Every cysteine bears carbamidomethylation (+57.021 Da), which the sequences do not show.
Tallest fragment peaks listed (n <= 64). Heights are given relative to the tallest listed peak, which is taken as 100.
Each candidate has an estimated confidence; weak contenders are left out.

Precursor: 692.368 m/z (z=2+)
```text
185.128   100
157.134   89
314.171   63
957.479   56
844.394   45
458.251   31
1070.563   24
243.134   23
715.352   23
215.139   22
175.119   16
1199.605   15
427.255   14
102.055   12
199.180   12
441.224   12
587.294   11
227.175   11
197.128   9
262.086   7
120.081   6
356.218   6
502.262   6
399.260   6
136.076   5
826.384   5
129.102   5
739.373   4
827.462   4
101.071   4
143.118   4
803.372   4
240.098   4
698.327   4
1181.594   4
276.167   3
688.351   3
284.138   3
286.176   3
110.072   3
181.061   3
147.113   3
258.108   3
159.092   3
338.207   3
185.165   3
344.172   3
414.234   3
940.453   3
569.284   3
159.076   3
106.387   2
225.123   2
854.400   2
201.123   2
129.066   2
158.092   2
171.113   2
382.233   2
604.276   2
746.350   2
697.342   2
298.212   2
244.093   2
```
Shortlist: {"ALEIIEQEPWR": 0.99}
Modifications: none; Molecular formula: C63H98N16O19; Matched intensity: 87%; Bonds covered: 8 of 10; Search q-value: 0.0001; From protein: Putative 8-amino-7-oxononanoate synthase/2-amino-3-ketobutyrate coenzyme A ligase (Cst_c23550, L7VM73); Position in protein: 284-294
Fragment matches:
```text
185.128   100 (b2+)
157.134   89 (a2+)
314.171   63 (b3+)
957.479   56 (y7+)
844.394   45 (y6+)
458.251   31 (y3+)
1070.563   24 (y8+)
243.134   23 (internal-LE)
715.352   23 (y5+)
215.139   22 (internal-LE-CO)
175.119   16 (y1+)
1199.605   15 (y9+)
427.255   14 (b4+)
102.055   12 (imm. E)
199.180   12 (internal-II-CO)
441.224   12 (y3-NH3+)
587.294   11 (y4+)
227.175   11 (internal-II)
197.128   9 (?)
262.086   7 (?)
120.081   6 (?)
356.218   6 (internal-LEI)
502.262   6 (?)
399.260   6 (a4+)
136.076   5 (?)
826.384   5 (y6-H2O+)
129.102   5 (?)
739.373   4 (?)
827.462   4 (?)
101.071   4 (imm. Q)
143.118   4 (?)
803.372   4 (?)
240.098   4 (internal-EQ-H2O)
698.327   4 (y5-NH3+)
1181.594   4 (y9-H2O+)
276.167   3 (?)
688.351   3 (?)
284.138   3 (internal-PW)
286.176   3 (a3+)
110.072   3 (?)
181.061   3 (?)
147.113   3 (?)
258.108   3 (internal-EQ)
159.092   3 (imm. W)
338.207   3 (internal-LEI-H2O)
185.165   3 (?)
344.172   3 (y2-NH3+)
414.234   3 (?)
940.453   3 (y7-NH3+)
569.284   3 (y4-H2O+)
159.076   3 (?)
106.387   2 (?)
225.123   2 (internal-LE-H2O)
854.400   2 (?)
201.123   2 (?)
129.066   2 (?)
158.092   2 (y1-NH3+)
171.113   2 (?)
382.233   2 (?)
604.276   2 (?)
746.350   2 (?)
697.342   2 (y5-H2O+)
298.212   2 (?)
244.093   2 (?)
```

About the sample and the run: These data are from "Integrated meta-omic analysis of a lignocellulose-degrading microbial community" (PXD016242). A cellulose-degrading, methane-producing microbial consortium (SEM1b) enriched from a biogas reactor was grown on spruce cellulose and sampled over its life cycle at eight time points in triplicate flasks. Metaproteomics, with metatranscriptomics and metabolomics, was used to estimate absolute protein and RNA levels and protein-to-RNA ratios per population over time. Experimental condition: organism: SEM1b microbial consortium (Ruminiclostridium thermocellum, Coprothermobacter proteolyticus, Methanothermobacter thermautotrophicus and others); material: cells from culture; medium: spruce cellulose medium; time: 23 h. The proteins were cleaved with trypsin. Run on Q Exactive, fragmented with HCD.